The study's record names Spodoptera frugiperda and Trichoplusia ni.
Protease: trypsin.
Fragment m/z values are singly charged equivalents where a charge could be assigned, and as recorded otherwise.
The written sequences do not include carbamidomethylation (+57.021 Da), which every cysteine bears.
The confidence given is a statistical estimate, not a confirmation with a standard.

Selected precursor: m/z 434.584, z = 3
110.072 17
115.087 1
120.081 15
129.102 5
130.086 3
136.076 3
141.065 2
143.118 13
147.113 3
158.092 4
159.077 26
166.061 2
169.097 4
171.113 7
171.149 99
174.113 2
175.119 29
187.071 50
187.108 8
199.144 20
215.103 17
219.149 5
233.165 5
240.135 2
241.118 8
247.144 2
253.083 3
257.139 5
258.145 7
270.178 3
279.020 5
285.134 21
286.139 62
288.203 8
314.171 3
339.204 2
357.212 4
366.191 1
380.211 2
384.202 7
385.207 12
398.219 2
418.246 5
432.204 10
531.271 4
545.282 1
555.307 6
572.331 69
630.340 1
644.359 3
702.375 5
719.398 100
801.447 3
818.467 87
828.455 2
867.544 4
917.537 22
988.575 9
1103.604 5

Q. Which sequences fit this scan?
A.
1) VVDAVVFHFIR | 0.99

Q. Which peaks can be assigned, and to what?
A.
  175.12 y1
  288.20 y2
  572.33 y4
  719.40 y5
  818.47 y6
  917.54 y7
  988.58 y8
  1103.60 y9
  199.14 b2
  314.17 b3
  385.21 b4
  158.09 y1-NH3
  418.25 y3-NH3
  555.31 y4-NH3
  702.38 y5-NH3
  801.45 y6-NH3
  171.15 a2
  357.21 a4
  143.12 internal AV-CO
  159.08 internal DA-CO
  171.11 internal AV
  187.07 internal DA
  187.11 internal VD-CO
  215.10 internal VD
  219.15 internal VF-CO
  247.14 internal VF
  257.14 internal FH-CO
  285.13 internal FH
  286.14 internal VDA
  384.20 internal VFH
  398.22 internal HFI
  432.20 internal FHF
  531.27 internal VFHF
  110.07 imm. H
  120.08 imm. F

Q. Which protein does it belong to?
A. Bystin (LOC118262385, A0A9R0CUB5, Spodoptera frugiperda), residues 343 to 353 (other genes whose proteins hold it: 1).